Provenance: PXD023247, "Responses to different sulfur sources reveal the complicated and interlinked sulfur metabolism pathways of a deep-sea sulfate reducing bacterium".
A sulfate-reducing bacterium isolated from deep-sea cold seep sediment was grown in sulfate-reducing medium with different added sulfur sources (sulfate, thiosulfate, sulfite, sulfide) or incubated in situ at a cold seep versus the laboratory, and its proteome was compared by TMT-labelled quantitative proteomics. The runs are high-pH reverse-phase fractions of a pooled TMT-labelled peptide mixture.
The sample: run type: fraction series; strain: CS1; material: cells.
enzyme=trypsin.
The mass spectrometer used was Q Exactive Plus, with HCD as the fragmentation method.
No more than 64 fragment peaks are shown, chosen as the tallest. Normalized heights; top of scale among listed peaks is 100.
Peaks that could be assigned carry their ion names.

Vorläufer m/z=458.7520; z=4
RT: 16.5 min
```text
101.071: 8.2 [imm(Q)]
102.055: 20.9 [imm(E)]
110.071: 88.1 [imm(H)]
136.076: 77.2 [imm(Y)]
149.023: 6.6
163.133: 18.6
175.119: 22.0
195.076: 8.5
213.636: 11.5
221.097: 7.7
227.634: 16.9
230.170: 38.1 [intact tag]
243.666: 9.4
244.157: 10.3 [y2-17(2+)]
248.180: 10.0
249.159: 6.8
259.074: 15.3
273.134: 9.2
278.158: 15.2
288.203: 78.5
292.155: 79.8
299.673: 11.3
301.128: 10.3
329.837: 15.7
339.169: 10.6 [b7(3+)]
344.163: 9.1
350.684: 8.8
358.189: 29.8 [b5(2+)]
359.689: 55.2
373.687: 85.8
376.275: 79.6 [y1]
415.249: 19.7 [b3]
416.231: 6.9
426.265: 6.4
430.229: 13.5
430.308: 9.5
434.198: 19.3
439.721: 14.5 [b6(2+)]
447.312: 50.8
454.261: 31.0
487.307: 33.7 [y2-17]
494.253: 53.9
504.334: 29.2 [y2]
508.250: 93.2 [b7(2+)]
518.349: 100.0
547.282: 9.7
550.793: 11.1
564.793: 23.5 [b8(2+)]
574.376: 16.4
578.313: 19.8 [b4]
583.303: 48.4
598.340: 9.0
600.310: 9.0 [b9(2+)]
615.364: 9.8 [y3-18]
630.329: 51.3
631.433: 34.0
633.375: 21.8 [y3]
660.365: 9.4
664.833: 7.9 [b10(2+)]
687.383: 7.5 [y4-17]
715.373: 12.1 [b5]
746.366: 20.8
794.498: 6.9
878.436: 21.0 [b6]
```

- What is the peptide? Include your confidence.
  [TMT6plex]-GGAYHYHLAEQK[TMT6plex]
Confidence: 99%

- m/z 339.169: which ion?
  The peak at m/z 339.169 is b7(3+): the first 7 residues (GGAYHYH), charge 3+.

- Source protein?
  Menaquinone biosynthesis decarboxylase (E8L03_19460, A0ABX6NMV2), residues 192 to 203; number of other genes with the same peptide: 1.

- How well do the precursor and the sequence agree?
  Theoretical m/z = 458.7518, thus error = +0.3 ppm.

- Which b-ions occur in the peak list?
  b3, b4, b5, b6, b7, b8, b9 and b10.